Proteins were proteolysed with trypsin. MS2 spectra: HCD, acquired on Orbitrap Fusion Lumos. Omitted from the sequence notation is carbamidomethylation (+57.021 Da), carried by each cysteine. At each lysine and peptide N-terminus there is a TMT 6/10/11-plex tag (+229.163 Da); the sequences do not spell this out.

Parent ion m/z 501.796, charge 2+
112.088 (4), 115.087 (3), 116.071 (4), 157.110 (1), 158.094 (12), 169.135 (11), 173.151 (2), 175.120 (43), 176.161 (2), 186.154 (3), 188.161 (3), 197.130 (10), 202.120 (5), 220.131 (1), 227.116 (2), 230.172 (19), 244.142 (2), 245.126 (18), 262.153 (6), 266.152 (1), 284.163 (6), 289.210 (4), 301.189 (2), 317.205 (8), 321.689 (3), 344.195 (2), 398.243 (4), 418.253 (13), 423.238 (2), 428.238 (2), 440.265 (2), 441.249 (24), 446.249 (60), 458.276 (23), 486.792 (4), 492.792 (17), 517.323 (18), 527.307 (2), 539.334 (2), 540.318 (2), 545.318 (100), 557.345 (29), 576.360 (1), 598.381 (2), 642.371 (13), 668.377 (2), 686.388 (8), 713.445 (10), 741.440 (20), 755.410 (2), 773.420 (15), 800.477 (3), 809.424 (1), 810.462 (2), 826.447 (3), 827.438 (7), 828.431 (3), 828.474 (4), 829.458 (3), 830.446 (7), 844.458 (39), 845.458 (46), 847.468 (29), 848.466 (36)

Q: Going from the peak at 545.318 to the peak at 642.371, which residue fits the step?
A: The step is 97.053; proline (P) has residue mass 97.053 and matches it.

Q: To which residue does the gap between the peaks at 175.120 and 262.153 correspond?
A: The spacing of 87.033 matches serine (S), whose residue mass is 87.032.

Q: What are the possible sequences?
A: SEVPVSR - near certain, 99%

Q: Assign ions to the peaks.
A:
175.120 → y1
262.153 → y2
458.276 → y4
557.345 → y5
686.388 → y6
317.205 → b1
446.249 → b2
545.318 → b3
642.371 → b4
741.440 → b5
828.474 → b6
157.110 → y1-H2O
158.094 → y1-NH3
244.142 → y2-H2O
245.126 → y2-NH3
344.195 → y3-NH3
440.265 → y4-H2O
441.249 → y4-NH3
539.334 → y5-H2O
540.318 → y5-NH3
668.377 → y6-H2O
428.238 → b2-H2O
527.307 → b3-H2O
810.462 → b6-H2O
289.210 → a1
418.253 → a2
517.323 → a3
713.445 → a5
800.477 → a6
492.792 → prec-H2O 2+
169.135 → VP-CO internal
197.130 → VP internal
266.152 → PVS-H2O internal
284.163 → PVS internal
112.088 → R-NH3 immonium
230.172 → cleaved tag

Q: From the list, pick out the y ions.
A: y1, y2, y4, y5 and y6.